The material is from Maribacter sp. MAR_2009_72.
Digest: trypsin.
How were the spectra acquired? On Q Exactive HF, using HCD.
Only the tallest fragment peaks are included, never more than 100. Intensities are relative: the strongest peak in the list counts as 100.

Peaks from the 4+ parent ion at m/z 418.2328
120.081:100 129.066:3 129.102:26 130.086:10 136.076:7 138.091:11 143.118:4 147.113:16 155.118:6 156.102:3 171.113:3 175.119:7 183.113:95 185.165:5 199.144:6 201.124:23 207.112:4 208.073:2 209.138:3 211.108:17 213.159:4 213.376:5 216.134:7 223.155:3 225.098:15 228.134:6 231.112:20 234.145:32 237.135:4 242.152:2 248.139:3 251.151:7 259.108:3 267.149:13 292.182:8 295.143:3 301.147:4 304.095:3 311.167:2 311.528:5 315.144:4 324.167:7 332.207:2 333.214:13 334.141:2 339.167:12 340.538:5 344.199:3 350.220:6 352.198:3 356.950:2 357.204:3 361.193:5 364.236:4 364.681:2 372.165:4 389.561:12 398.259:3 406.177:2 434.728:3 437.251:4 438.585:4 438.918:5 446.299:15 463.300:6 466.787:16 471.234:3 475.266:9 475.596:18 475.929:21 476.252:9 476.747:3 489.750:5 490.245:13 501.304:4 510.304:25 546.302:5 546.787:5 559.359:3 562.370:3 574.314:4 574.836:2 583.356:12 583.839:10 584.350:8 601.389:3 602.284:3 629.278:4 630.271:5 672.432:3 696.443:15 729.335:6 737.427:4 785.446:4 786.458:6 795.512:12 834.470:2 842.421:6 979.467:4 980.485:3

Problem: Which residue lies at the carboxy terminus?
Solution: Lysine, i.e. K.

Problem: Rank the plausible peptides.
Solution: EVQFFSHVIHLVSK 99%

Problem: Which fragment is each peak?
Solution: imm(F) (120.08), y1-H2O (129.10), y1-NH3 (130.09), y1 (147.11), int(VI-CO) (185.17), a2 (201.12), int(HV-CO) (209.14), b2-H2O (211.11), int(VI) (213.16), y2-H2O (216.13), int(IH-CO) (223.16), int(SH) (225.10), int(VQ) (228.13), y2 (234.15), int(HV) (237.14), int(IH) (251.15), int(FF-CO) (267.15), y5++ (292.18), int(FF) (295.14), y8+++ (311.53), int(SHV) (324.17), y3 (333.21), b3-H2O (339.17), y9+++ (340.54), int(HVI) (350.22), int(IHL) (364.24), int(FSH) (372.17), y10+++ (389.56), y7++ (398.26), int(SHVI) (437.25), y11+++ (438.59), y11+++ isotope (438.92), y4 (446.30), int(VIHL) (463.30), y8++ (466.79), int(FSHV) (471.23), y9-H2O++ (501.30), y9++ (510.30), y10-H2O++ (574.84), y5 (583.36), y10++ (583.84), y6 (696.44), y7 (795.51)

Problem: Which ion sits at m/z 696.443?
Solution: mz=696.443; ion=y6; description=the last 6 residues (IHLVSK), charge 1+

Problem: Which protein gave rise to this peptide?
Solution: Anthranilate synthase component 1 (SAMN05192545_0489, A0ABY0U2E1, Maribacter dokdonensis), residues 338 to 351 (other genes whose proteins hold it: 1).

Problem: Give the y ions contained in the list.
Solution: y1, y2, y3, y4, y5, y6, y7, y8, y9, y10 and y11.

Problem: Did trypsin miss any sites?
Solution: Zero missed sites.